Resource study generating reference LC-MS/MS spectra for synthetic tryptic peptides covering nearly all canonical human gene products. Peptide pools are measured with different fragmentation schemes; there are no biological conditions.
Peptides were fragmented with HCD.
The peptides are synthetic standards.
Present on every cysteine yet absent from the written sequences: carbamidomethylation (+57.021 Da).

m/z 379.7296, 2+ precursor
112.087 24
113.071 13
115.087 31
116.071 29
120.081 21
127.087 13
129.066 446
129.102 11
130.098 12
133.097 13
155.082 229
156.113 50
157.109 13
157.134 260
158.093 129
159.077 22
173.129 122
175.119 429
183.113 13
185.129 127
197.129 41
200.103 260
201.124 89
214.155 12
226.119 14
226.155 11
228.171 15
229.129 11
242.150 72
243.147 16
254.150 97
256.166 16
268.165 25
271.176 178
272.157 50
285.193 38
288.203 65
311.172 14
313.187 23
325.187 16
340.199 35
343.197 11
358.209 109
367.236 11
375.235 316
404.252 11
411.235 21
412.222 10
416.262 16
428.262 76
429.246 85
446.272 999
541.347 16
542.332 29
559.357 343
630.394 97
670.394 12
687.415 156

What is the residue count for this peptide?
Residues: 8.

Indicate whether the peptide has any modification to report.
No, none to report.

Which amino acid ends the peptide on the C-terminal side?
R, that is, arginine.

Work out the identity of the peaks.
mz,ion
112.087,imm R-NH3
129.066,b2
157.109,y1-H2O
157.134,int AL-CO
158.093,y1-NH3
159.077,int AS
173.129,int SL-CO
175.119,y1
183.113,int SL-H2O
185.129,int AL
200.103,b3
201.124,int SL
242.150,int GAL
256.166,int ALA
271.176,y2-NH3
285.193,a4
288.203,y2
313.187,b4
343.197,int ALAS
358.209,y3-NH3
375.235,y3
428.262,y4-H2O
429.246,y4-NH3
446.272,y4
541.347,y5-H2O
542.332,y5-NH3
559.357,y5
630.394,y6
670.394,y7-NH3
687.415,y7

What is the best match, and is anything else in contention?
AGALASLR
Confidence in the match: 0.99
Other contenders: n/a

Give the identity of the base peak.
That's y4 at m/z 446.272, in other words the last 4 residues (ASLR), charge 1+.

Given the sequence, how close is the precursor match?
Error 0.0 ppm vs. calculated m/z 379.7296.

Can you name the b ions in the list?
b2, b3 and b4.

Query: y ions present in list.
y1, y2, y3, y4, y5, y6 and y7.